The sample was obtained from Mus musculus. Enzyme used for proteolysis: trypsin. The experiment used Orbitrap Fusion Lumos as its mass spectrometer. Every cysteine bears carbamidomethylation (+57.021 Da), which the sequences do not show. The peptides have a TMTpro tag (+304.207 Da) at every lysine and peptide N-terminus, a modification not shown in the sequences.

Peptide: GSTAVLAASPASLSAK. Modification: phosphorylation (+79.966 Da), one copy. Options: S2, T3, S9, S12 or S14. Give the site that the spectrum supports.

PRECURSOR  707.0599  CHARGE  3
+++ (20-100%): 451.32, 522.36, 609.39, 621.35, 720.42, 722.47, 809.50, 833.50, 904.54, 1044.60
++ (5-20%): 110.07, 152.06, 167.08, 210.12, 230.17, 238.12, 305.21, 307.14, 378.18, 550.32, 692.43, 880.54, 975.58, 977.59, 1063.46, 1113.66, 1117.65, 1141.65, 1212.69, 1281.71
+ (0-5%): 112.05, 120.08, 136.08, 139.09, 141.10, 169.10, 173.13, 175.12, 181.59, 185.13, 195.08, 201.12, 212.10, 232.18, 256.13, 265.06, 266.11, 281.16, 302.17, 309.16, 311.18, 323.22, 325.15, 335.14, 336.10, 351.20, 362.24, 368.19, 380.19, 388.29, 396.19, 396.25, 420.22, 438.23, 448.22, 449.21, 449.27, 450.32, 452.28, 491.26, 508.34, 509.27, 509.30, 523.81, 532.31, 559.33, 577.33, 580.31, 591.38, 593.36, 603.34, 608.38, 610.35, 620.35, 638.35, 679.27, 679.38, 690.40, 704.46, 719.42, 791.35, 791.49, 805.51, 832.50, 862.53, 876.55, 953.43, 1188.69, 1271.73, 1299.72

The modification is located at S9, i.e. GSTAVLAAS(+79.97)PASLSAK. Modification at S9 explains y5 at 809.50, y6 at 880.54 and y7 at 977.59; modification at S12 does not. y3 at 609.39, y4 at 722.47 and y5 at 809.50 will fit S9 but will not fit S14. For b4 at 621.35, b5 at 720.42 and b6 at 833.50, S9 gives a match and placement on T3 gives none.

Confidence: confident
Matched peaks: 720.42 [b5] | 609.39 [y3] | 833.50 [b6] | 621.35 [b4] | 904.54 [b7] | 451.32 [y1] | 522.36 [y2] | 809.50 [y5] | 1044.60 [b9-H3PO4] | 722.47 [y4] | 238.12 [int PAS-H2O] | 880.54 [y6] | 550.32 [b3] | 1141.65 [b10-H3PO4] | 977.59 [y7] | 305.21 [whole tag] | 692.43 [a5] | 975.58 [b8] | 1117.65 [y9-H3PO4] | 1212.69 [b11-H3PO4] | 256.13 [int PAS] | 1299.72 [b12-H3PO4] | 169.10 [int PA] | 593.36 [a4] | 805.51 [a6] | 141.10 [int PA-CO] | 449.27 [b2] | 791.49 [y5-H2O] | 336.10 [int AS(+79.97)P] | 1188.69 [y10-H3PO4] | 591.38 [y3-H2O] | 559.33 [y9-H3PO4++] | 603.34 [b4-H2O] | 362.24 [b1] | 532.31 [b3-H2O] | 173.13 [int SL-CO] | 201.12 [int SL] | 704.46 [y4-H2O] | 396.25 [y5-H2O++] | 523.81 [y8-H3PO4++] | 862.53 [y6-H2O] | 265.06 [int S(+79.97)P] | 185.13 [int LA] | 876.55 [a7]